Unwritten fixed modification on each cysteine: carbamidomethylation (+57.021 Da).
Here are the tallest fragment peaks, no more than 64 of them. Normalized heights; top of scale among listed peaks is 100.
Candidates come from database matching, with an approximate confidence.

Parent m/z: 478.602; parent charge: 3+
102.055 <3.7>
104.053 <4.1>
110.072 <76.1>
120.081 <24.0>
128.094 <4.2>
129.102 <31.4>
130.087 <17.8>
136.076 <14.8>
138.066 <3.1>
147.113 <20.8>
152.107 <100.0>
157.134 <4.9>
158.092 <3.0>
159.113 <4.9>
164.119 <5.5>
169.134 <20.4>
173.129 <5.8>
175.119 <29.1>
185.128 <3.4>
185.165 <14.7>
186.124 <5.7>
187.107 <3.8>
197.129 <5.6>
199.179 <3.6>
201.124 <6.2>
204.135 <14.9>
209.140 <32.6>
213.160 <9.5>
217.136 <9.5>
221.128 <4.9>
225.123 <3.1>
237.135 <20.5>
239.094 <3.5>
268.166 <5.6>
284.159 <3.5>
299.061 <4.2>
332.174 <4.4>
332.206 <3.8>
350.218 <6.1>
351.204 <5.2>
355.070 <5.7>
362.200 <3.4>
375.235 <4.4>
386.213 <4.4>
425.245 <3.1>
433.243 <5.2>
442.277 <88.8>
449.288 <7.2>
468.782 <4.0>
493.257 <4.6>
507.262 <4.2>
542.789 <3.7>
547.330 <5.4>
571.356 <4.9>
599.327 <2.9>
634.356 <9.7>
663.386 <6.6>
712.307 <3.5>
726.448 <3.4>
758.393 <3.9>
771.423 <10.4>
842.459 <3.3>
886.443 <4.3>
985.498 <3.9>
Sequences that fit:
#1 HVLVVDHSK(+68.03)FGK, confident
Mods: crotonylation on K9
Formula: C67H104N18O17
Calculated mass: 1432.7827 Da
Explained intensity: 44%
Bonds covered: 10 of 11
Protein match: Deoxyribose operon repressor (deoR, P0ACK7)
Taxon: Escherichia coli
Annotation:
110.072,imm(H)
120.081,imm(F)
129.102,y1-H2O
130.087,y1-NH3
147.113,y1
186.124,y2-H2O
187.107,y2-NH3
204.135,y2
209.140,a2
237.135,b2
332.206,b3-H2O
350.218,b3
351.204,y3
362.200,y9+++
386.213,y6++
449.288,b4
493.257,y8++
542.789,y9++
547.330,y4
599.327,y10++
634.356,y5
663.386,b6
771.423,y6
886.443,y7
985.498,y8

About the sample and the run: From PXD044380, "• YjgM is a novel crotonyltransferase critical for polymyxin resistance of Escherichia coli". The sample analysed here came from Escherichia coli. Experimental condition: material: whole-cell protein; genotype: wild type; extract: crotonyl-lysine peptide enrichment. Protein cleavage by trypsin. Setup: Q Exactive, HCD.